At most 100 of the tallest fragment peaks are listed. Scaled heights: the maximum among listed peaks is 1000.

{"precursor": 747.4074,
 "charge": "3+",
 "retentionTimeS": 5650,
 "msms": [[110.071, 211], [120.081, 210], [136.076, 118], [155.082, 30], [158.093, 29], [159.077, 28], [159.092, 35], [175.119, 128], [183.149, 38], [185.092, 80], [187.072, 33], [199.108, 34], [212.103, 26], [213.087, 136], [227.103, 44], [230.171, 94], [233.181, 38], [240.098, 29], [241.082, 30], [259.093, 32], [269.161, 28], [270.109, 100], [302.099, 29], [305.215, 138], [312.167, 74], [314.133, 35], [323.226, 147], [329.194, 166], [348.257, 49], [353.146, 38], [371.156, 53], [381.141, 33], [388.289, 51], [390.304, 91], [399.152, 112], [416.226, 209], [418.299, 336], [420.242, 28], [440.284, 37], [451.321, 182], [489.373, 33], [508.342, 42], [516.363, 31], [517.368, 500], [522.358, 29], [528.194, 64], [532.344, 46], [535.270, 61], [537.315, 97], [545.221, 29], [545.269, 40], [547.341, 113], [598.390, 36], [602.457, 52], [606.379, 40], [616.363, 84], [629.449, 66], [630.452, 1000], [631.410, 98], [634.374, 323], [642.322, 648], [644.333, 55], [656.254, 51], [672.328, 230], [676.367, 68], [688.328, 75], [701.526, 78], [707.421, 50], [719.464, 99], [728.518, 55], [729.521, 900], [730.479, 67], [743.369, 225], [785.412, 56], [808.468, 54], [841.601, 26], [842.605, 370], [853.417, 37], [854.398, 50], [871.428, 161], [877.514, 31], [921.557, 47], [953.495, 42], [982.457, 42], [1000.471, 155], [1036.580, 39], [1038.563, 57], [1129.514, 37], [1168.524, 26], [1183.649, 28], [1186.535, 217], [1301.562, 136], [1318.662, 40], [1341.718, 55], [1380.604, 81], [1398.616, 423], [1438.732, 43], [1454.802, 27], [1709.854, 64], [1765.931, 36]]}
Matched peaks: {"175.119": "y1 +R", "329.194": "y3 +PG", "416.226": "y4 +S", "545.269": "y5 +E", "642.322": "y6 +P", "743.369": "y7 +T", "871.428": "y8 +Q", "1000.471": "y9 +E", "1129.514": "y10 +E", "1186.535": "y11 +G", "1301.562": "y12 +D", "1398.616": "y13 +P", "418.299": "b1 +[TMTpro]-L", "517.368": "b2 +V", "630.452": "b3 +L", "729.521": "b4 +V", "842.605": "b5 +L", "158.093": "y1-NH3", "312.167": "y3-NH3", "853.417": "y8-H2O", "854.398": "y8-NH3", "982.457": "y9-H2O", "1168.524": "y11-H2O", "1380.604": "y13-H2O", "390.304": "a1", "489.373": "a2", "602.457": "a3", "701.526": "a4", "155.082": "internal PG", "159.077": "internal GE-CO", "185.092": "internal SP", "187.072": "internal GE", "199.108": "internal TP", "213.087": "internal PD", "227.103": "internal PE", "241.082": "internal EE-H2O", "259.093": "internal EE", "270.109": "internal PDG", "302.099": "internal DGE", "314.133": "internal PES", "371.156": "internal ESPG", "399.152": "internal PDGE", "528.194": "internal PDGEE", "656.254": "internal PDGEEQ", "305.215": "intact tag"}
Candidate: [TMTpro]-LVLVLPDGEEQTPESPGR (confidence 99%)
Elemental formula: C92[13C]7H163N23[15N]2O33; Theoretical neutral mass: 2239.2021 Da; Mass error: -0.8 ppm; Matched intensity: 65%; Cleavages seen: 16 of 17; Stretches of unproven order: P16-G17

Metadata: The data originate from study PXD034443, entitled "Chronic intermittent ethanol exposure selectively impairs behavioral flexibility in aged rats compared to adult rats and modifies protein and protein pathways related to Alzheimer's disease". Species: Rattus norvegicus. Sample details: material: hippocampus; time: young adult (8 weeks old at start); tmt mix: ethanol gavage and water gavage rats; fraction: 2. Enzyme: trypsin. The instrument in this experiment was Q Exactive HF.